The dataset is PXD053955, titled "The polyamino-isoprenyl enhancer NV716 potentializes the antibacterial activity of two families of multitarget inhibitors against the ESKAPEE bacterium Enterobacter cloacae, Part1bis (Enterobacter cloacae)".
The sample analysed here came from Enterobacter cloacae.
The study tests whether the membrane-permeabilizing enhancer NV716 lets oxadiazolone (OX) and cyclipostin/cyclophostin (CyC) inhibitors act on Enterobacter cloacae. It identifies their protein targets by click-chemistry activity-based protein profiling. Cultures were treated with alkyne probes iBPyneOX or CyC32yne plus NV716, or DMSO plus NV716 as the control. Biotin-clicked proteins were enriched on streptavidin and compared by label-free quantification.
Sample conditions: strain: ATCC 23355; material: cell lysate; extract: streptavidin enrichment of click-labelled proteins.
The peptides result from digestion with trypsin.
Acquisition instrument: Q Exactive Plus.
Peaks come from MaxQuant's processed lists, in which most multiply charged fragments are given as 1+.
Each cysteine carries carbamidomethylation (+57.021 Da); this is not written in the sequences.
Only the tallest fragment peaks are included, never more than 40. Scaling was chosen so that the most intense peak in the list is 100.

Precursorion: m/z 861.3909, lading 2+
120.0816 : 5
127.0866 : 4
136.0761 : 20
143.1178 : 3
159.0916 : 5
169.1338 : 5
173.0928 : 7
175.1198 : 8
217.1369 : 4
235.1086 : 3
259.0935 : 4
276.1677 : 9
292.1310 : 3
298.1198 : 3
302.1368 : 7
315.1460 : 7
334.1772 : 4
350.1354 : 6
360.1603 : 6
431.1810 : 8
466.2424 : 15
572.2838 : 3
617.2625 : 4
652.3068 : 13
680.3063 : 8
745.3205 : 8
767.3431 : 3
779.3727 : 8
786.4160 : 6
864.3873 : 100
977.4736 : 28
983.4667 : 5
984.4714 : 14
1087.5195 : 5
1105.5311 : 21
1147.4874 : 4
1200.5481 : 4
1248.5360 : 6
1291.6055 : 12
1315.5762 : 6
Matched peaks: immonium Y at 136.0761, immonium W at 159.0916, b2 at 173.0928, y1 at 175.1198, internal YA at 235.1086, internal EE at 259.0935, internal GYA at 292.1310, b3 at 302.1368, internal WQ at 315.1460, b4 at 431.1810, y4 at 466.2424, b5 at 617.2625, y6 at 652.3068, b6 at 745.3205, y7 at 767.3431, y8 at 864.3873, y9 at 977.4736, y10-H2O at 1087.5195, y10 at 1105.5311, y11 at 1291.6055
Best match: TAEEWQIPDADGYAR
Estimated confidence: 0.99
Lower-ranked matches: none
Elemental formula: C75H108N20O27; Monoisotopic mass: 1720.7693 Da; Mass error: -1.2 ppm; Intensity explained: 71%; Bond coverage: 10 of 14; Neutral mass: 1720.767 Da; Residues whose order the peaks leave open: T1-A2, A10-D11, G12-A14